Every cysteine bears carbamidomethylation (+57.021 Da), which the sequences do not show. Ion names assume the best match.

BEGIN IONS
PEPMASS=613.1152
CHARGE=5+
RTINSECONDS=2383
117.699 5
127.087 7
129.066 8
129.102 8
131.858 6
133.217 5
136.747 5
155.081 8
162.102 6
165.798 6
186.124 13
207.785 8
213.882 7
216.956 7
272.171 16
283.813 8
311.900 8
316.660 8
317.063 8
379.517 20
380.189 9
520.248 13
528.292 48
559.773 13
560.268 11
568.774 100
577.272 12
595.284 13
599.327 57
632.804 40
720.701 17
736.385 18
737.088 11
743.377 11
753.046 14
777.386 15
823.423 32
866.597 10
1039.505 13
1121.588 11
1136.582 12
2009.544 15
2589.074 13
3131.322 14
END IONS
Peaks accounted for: 272.171 y2+; 528.292 y5+; 599.327 y6+; 736.385 y7+; 823.423 y8+; 1039.505 y10+; 520.248 y10++; 568.774 y11++; 379.517 y11+++; 632.804 y13++; 720.701 y21+++; 753.046 y22+++; 155.081 b2+; 595.284 b7+; 559.773 y11-H2O++; 560.268 y11-NH3++; 577.272 b7-H2O+; 777.386 b16-H2O++; 127.087 a2+; 129.066 internal GA
Proposed peptide: GPPGTQGPLPPAREESLLGAPSESHAGAQPR
Certainty: 0.90
Mods: none | Molecular formula: C131H209N41O44 | Mass error: +0.6 ppm | Explained intensity: 69% | Backbone bonds with an ion: 12 of 30 | Source protein: Ras association domain-containing protein 7 (RASSF7, Q02833) | Location: 312-342 | Precursor neutral mass: 3060.540 Da | Order not shown by the fragments: G1-P2, P3-G7, P8-L9, P11-L18, G19-A20, S22-E23, G27-Q29, P30-R31

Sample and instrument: The sample analysed here came from Homo sapiens. Enzyme used for proteolysis: trypsin. Fragmentation used: HCD.